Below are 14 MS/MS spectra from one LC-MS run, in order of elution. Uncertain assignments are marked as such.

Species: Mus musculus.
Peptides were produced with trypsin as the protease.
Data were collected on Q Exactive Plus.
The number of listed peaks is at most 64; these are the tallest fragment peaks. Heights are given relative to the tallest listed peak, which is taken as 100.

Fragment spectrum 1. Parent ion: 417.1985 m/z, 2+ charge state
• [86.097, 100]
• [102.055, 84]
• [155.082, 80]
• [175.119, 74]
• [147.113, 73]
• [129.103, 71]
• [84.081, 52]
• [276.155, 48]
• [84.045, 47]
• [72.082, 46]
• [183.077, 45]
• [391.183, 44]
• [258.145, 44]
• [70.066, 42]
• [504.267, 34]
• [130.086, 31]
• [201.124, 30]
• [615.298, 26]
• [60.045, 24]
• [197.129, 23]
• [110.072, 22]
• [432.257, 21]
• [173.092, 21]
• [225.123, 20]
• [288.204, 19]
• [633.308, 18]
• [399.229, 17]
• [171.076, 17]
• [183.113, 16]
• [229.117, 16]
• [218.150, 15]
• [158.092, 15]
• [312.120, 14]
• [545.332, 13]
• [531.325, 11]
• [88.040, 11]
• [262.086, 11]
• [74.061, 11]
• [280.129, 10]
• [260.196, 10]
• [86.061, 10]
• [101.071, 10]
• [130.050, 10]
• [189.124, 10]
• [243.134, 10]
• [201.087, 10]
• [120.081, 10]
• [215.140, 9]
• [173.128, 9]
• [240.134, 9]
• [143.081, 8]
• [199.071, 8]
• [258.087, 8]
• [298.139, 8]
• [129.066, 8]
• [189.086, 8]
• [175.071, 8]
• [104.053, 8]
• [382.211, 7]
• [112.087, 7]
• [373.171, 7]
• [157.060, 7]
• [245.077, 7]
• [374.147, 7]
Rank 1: EAELDEK
Chance of being right: 0.99
Other possibilities: none found
Formula: C34H56N8O16
Matched intensity: 51%
Species: Mus musculus
Identified fragments:
immonium L/I: 86.097
a1: 102.055
y1: 147.113
y1-H2O: 129.103
immonium K-NH3: 84.081
y2: 276.155
immonium E-H2O: 84.045
b2-H2O: 183.077
y3: 391.183
y2-H2O: 258.145
y4: 504.267
y1-NH3: 130.086
y5-H2O: 615.298
a2: 173.092
y5: 633.308
b3-H2O: 312.120
immonium D: 88.040
b2: 201.087
y3-H2O: 373.171

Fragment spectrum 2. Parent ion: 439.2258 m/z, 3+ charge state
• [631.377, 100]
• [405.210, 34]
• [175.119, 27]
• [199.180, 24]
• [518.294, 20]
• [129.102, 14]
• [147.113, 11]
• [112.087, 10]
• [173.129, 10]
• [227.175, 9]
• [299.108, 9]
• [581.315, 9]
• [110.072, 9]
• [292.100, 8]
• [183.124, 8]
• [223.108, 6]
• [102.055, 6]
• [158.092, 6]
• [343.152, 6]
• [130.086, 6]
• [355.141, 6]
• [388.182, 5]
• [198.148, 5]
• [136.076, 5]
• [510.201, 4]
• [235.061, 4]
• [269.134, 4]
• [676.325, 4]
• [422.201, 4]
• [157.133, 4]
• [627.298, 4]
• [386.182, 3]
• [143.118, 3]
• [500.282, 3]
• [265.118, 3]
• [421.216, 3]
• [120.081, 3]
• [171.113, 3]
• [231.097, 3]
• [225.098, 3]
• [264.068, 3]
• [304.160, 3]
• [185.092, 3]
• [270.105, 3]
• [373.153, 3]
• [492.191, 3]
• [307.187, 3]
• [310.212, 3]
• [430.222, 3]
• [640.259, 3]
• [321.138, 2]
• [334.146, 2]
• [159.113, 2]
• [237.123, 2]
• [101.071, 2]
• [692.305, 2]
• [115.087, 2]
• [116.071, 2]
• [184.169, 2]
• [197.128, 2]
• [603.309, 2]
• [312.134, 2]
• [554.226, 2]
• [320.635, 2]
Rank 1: no confident match

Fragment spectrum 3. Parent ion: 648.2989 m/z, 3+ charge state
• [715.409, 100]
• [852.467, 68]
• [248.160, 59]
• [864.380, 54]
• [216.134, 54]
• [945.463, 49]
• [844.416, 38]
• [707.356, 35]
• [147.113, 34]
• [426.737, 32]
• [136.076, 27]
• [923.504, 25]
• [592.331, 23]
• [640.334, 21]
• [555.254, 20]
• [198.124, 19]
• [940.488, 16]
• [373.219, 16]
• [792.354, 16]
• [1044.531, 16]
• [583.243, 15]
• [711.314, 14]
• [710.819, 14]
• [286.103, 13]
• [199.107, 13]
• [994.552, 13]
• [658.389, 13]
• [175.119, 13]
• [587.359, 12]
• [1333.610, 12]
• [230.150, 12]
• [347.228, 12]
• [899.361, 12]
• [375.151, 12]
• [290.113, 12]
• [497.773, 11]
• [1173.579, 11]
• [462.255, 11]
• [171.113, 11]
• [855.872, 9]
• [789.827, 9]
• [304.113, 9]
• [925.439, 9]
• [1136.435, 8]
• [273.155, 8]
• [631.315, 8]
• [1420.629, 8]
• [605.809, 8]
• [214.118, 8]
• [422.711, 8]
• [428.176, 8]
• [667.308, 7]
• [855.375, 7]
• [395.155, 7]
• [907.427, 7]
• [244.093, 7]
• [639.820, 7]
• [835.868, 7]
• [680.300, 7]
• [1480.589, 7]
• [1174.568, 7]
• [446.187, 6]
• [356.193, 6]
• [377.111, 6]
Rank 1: no confident match

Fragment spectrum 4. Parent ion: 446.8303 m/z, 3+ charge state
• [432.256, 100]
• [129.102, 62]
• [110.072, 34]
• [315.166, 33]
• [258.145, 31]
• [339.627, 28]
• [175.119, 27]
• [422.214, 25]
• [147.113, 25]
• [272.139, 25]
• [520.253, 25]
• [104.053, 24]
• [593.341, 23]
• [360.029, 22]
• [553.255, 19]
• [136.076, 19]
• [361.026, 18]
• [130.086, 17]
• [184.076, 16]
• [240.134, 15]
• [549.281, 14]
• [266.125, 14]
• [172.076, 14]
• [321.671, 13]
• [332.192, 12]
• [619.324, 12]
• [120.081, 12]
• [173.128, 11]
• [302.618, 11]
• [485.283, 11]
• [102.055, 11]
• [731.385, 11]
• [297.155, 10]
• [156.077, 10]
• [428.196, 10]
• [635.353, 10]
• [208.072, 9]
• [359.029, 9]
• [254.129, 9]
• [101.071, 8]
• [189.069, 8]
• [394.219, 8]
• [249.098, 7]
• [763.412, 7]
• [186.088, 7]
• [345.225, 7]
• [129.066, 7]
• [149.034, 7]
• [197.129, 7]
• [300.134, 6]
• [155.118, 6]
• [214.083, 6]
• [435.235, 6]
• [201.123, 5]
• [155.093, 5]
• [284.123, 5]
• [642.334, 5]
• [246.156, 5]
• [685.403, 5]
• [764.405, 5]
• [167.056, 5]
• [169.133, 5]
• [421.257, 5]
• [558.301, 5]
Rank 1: none found

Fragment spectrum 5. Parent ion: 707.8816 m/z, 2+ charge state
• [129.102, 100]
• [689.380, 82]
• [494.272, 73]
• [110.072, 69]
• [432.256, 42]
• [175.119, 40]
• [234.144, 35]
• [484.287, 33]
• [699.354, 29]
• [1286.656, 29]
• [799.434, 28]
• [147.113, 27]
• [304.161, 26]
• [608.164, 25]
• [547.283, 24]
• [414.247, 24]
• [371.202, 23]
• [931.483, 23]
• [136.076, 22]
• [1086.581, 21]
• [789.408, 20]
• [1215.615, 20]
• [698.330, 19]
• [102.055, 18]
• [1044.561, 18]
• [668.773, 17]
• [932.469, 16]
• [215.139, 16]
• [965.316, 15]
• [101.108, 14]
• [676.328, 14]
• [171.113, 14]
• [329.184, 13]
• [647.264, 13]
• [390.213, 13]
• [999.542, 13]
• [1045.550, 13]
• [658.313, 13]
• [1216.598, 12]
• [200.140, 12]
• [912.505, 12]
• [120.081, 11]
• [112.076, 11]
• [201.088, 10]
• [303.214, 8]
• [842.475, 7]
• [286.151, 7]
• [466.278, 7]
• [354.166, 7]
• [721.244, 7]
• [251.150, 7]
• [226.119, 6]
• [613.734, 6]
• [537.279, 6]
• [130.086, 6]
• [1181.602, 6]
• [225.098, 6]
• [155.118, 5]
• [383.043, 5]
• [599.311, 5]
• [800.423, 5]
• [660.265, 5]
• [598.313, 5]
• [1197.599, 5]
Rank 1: KAESSLSLDIHSK
Chance of being right: 0.99
Other possibilities: none found
Formula: C60H103N17O22
Matched intensity: 46%
Species: Mus musculus
Identified fragments:
y1-H2O: 129.102
immonium H: 110.072
y2: 234.144
y4: 484.287
precursor-NH3++: 699.354
y12: 1286.656
y7: 799.434
y1: 147.113
y3: 371.202
b9: 931.483
y10: 1086.581
y11: 1215.615
immonium E: 102.055
b10: 1044.561
a1: 101.108
b3: 329.184
y9: 999.542
b2: 200.140
y8: 912.505
y4-H2O: 466.278
y1-NH3: 130.086
b11: 1181.602
y5: 599.311
b6-H2O: 598.313
y11-H2O: 1197.599

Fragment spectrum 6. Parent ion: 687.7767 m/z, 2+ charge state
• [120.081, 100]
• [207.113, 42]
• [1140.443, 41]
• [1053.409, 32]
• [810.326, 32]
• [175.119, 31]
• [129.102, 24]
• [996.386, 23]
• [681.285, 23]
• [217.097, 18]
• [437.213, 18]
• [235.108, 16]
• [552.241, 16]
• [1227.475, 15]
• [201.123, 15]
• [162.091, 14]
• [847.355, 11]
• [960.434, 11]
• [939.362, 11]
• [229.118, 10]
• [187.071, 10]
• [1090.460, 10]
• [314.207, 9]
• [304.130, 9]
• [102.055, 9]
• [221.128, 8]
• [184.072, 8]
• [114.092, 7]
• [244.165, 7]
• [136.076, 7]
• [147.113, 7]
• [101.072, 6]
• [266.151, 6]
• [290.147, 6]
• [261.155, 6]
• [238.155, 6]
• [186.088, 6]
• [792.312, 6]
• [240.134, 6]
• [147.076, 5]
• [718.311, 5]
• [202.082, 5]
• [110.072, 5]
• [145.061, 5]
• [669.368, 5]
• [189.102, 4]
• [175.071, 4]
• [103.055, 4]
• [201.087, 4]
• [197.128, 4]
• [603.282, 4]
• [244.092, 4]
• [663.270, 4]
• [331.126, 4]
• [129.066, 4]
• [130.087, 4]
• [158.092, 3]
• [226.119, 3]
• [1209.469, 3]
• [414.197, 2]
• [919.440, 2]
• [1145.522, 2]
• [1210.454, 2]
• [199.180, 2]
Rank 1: FSSGGEEEDFDR
Chance of being right: 0.99
Other possibilities: none found
Formula: C57H79N15O25
Matched intensity: 69%
Species: Mus musculus
Identified fragments:
immonium F: 120.081
a2: 207.113
y10: 1140.443
y9: 1053.409
y6: 810.326
y1: 175.119
y8: 996.386
y5: 681.285
b2-H2O: 217.097
y3: 437.213
b2: 235.108
y4: 552.241
y11: 1227.475
y7: 939.362
int. GE: 187.071
b3-H2O: 304.130
immonium E: 102.055
int. SGG-H2O: 184.072
y2: 290.147
y6-H2O: 792.312
int. SS-CO: 147.076
int. SGG: 202.082
int. SG: 145.061
int. SS: 175.071
int. GGE: 244.092
y5-H2O: 663.270
int. SGGE: 331.126
y1-NH3: 158.092
y11-H2O: 1209.469
y11-NH3: 1210.454

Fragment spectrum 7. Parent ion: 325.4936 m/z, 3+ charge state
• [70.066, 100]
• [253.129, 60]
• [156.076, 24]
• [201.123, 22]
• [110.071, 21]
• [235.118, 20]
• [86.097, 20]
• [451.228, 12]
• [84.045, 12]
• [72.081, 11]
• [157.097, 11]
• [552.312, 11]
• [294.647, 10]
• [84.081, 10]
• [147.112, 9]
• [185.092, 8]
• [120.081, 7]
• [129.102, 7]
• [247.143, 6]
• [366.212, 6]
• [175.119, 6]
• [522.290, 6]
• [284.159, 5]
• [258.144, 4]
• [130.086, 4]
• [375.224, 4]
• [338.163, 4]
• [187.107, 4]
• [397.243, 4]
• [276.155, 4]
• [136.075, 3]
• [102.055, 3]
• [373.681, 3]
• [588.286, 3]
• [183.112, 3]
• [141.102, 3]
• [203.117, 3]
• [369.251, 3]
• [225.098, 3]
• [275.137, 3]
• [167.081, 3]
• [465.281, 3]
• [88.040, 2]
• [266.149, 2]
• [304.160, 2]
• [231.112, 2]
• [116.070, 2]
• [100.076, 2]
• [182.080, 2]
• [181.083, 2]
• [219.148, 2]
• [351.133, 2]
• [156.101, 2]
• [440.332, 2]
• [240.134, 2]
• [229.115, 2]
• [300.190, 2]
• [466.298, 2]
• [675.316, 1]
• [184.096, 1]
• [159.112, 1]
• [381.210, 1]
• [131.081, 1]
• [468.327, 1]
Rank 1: DLASHFER
Chance of being right: 0.99
Other possibilities: none found
Formula: C42H63N13O14
Matched intensity: 26%
Species: Mus musculus
Identified fragments:
a2: 201.123
immonium H: 110.071
immonium L/I: 86.097
y3: 451.228
immonium E-H2O: 84.045
y4++: 294.647
immonium F: 120.081
y1: 175.119
y5++: 338.163
immonium E: 102.055
y6++: 373.681
y4: 588.286
a1: 88.040
y2: 304.160
b2: 229.115
y5: 675.316

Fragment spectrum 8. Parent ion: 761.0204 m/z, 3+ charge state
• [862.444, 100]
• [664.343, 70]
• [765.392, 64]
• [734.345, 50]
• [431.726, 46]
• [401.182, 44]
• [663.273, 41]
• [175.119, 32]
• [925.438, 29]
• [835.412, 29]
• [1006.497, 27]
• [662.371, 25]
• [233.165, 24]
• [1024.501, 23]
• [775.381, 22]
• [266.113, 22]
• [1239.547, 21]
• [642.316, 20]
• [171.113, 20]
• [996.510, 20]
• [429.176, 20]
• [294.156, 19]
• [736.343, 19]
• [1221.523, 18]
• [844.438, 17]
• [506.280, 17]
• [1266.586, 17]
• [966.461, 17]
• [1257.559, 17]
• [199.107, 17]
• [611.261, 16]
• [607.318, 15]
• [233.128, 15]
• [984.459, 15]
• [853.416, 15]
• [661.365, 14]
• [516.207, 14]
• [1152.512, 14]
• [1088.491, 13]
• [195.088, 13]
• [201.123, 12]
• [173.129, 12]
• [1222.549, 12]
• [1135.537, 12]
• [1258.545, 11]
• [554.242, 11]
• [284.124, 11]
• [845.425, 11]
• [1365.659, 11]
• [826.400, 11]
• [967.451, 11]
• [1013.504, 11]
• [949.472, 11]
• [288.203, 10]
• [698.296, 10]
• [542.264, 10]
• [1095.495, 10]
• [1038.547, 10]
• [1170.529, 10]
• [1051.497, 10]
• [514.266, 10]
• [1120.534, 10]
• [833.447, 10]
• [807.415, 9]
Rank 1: unassigned

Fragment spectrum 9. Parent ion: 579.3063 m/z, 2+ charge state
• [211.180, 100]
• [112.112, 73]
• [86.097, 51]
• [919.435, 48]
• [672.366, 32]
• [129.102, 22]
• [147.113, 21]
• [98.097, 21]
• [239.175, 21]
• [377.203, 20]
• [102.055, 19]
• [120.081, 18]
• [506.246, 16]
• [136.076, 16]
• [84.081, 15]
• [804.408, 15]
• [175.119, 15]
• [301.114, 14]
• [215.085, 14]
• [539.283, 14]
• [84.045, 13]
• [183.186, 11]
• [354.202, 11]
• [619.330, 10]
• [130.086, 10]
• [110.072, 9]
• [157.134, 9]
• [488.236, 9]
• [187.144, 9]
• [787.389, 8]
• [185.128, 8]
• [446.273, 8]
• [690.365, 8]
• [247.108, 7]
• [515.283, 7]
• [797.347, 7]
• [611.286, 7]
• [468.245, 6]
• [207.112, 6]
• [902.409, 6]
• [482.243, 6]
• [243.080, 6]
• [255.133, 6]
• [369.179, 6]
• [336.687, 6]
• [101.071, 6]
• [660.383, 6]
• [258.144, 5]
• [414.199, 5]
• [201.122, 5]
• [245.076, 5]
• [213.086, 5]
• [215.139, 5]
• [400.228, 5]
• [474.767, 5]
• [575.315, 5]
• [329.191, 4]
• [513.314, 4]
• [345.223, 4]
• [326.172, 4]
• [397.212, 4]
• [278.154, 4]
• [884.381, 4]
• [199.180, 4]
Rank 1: unassigned

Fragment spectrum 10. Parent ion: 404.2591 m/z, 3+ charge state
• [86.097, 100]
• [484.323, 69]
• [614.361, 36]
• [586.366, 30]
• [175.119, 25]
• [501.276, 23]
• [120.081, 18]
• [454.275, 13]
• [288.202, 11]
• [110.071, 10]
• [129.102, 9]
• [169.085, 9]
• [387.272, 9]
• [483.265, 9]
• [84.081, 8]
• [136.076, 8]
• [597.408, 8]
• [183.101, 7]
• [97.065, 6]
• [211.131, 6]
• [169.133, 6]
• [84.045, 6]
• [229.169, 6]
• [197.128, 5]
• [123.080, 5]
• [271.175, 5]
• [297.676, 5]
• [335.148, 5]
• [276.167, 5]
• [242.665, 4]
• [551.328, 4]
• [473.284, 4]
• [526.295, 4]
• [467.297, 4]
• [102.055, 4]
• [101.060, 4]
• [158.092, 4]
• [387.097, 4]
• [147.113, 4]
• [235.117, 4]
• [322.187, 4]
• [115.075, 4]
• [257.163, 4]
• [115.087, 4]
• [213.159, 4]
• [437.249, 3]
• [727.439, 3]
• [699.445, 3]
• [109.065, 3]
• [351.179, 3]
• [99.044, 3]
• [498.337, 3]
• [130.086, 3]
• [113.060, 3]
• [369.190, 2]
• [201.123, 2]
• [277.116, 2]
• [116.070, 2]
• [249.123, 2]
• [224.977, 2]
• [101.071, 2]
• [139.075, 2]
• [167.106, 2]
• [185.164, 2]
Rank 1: RGVTSILPVLR
Chance of being right: 0.99
Other possibilities: none found
Formula: C54H99N17O14
Matched intensity: 64%
Species: Mus musculus
Identified fragments:
immonium L/I: 86.097
y4: 484.323
b6: 614.361
a6: 586.366
y1: 175.119
b5: 501.276
y2: 288.202
y3: 387.272
b5-H2O: 483.265
y5: 597.408
int. PV-CO: 169.133
int. PV: 197.128
y2-NH3: 271.175
y4++: 242.665
a5: 473.284
y4-NH3: 467.297
y1-NH3: 158.092
int. VL: 213.159
b7: 727.439
a7: 699.445
int. VT: 201.123
int. VL-CO: 185.164

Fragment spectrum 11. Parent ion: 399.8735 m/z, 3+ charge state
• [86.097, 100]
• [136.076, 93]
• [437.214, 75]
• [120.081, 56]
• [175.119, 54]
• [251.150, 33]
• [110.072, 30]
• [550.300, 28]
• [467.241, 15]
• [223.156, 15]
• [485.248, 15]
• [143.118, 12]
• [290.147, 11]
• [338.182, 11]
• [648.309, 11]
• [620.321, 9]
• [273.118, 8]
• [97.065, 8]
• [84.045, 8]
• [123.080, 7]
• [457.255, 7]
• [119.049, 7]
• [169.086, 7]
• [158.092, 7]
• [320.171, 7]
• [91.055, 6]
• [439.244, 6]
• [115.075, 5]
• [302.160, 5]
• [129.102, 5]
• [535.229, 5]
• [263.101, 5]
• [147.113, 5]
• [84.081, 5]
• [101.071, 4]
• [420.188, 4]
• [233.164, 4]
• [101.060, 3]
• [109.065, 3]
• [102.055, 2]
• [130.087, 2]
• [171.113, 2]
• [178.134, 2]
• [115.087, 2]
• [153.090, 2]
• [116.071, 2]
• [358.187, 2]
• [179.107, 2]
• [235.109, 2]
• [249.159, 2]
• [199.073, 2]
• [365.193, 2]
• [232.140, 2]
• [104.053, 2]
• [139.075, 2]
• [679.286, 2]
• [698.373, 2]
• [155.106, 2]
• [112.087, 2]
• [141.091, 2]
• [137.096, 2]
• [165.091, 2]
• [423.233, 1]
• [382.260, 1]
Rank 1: HLSFYIFDR
Chance of being right: 0.99
Other possibilities: none found
Formula: C58H80N14O14
Matched intensity: 80%
Species: Mus musculus
Identified fragments:
immonium L/I: 86.097
immonium Y: 136.076
y3: 437.214
immonium F: 120.081
y1: 175.119
b2: 251.150
immonium H: 110.072
y4: 550.300
b4-H2O: 467.241
a2: 223.156
b4: 485.248
y2: 290.147
b3: 338.182
b5: 648.309
a5: 620.321
y2-NH3: 273.118
a4: 457.255
y1-NH3: 158.092
b3-H2O: 320.171
int. FD: 263.101
y3-NH3: 420.188
int. SF: 235.109
immonium R-NH3: 112.087

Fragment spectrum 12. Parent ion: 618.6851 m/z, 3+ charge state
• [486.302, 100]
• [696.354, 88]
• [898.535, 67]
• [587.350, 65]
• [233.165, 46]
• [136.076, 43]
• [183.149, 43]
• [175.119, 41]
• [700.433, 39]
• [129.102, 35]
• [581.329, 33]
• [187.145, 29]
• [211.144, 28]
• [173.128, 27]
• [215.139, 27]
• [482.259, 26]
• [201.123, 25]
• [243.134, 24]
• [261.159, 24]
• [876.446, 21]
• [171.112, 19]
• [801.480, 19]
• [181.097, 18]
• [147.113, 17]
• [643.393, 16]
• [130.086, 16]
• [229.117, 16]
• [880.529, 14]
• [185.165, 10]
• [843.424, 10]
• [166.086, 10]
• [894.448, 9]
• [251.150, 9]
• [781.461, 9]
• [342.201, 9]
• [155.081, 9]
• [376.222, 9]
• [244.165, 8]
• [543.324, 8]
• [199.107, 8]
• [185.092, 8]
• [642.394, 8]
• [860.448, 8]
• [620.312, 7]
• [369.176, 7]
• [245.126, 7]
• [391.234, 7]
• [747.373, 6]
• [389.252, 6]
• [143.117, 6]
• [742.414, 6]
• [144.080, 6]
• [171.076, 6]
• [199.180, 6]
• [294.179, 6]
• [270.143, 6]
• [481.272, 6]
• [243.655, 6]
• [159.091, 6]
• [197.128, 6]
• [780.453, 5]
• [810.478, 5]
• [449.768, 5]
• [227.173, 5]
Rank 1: LFPPSSLVDPTLTPLTR
Chance of being right: 0.99
Other possibilities: none found
Formula: C86H140N20O25
Matched intensity: 42%
Species: Mus musculus
Identified fragments:
y4: 486.302
y8: 898.535
y5: 587.350
a2: 233.165
y1: 175.119
y6: 700.433
int. PPSSLV: 581.329
int. PPSSL: 482.259
b2: 261.159
y7: 801.480
y8-H2O: 880.529
int. PPSS: 369.176
y3: 389.252
b7: 742.414
y5++: 294.179
y4++: 243.655
y8++: 449.768

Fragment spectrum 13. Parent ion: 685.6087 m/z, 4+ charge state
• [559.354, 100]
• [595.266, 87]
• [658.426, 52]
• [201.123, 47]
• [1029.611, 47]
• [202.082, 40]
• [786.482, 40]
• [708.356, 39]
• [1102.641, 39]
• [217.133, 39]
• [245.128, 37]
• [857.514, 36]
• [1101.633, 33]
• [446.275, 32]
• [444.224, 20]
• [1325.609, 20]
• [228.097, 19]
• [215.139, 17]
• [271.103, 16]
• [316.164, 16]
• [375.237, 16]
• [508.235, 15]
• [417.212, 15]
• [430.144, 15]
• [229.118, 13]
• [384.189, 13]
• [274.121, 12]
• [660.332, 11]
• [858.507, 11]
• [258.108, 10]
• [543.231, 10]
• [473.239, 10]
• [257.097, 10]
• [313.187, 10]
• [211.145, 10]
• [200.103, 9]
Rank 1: NSSIASDIHGDDLIVTPFAQVLASLR
Chance of being right: 0.90
Other possibilities: none found
Formula: C120H195N33O40
Matched intensity: 68%
Species: Mus musculus
Identified fragments:
y5: 559.354
y6: 658.426
int. SI: 201.123
b2: 202.082
y7: 786.482
y10 M+1: 1102.641
int. PF-CO: 217.133
int. PF: 245.128
y8: 857.514
y10: 1101.633
y4: 446.275
int. PFAQ: 444.224
b13: 1325.609
b3-H2O: 271.103
int. PFA: 316.164
y3: 375.237
int. TPFA: 417.212
int. DI: 229.118
b4-H2O: 384.189
b6-NH3: 543.231
b5: 473.239
int. AQ: 200.103

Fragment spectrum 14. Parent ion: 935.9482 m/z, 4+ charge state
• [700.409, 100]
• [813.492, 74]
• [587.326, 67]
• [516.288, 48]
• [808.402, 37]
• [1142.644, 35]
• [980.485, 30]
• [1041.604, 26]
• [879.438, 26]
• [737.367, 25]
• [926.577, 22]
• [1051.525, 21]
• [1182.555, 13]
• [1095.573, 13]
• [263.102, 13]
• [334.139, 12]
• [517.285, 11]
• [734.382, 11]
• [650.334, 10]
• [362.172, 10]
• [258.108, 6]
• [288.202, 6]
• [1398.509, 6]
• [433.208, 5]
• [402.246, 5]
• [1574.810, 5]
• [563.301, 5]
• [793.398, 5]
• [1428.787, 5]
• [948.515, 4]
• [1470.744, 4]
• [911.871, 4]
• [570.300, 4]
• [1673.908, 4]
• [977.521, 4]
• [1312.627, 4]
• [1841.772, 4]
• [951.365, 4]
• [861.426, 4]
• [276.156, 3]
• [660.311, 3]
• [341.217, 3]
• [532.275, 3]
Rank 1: EIYC[+57.0215]HM[+15.9949]TC[+57.0215]ATDTNNIQVVFDAVTDIIIANNLR
Chance of being right: 0.90
Other possibilities: none found
Formula: C159H254N44O54S3
Matched intensity: 63%
Species: Mus musculus
Identified fragments:
y6: 700.409
y7: 813.492
y5: 587.326
y4: 516.288
y10: 1142.644
y9: 1041.604
y8: 926.577
int. FD: 263.102
int. FDA: 334.139
int. VFD: 362.172
y2: 288.202
b11: 1398.509
int. VFDA: 433.208
y3: 402.246
y5-NH3: 570.300
y15: 1673.908
b7: 951.365
int. IQV: 341.217
Another precursor seems to contribute: EKLC[+57.0215]YVALDFEQEMATAASSSSLEK, charge 3, m/z 936.44; its peaks: y2 276.156, y5 563.301, y6 650.334, y7 737.367, y8 808.402, y9 879.438, y10 980.485, y11 1051.525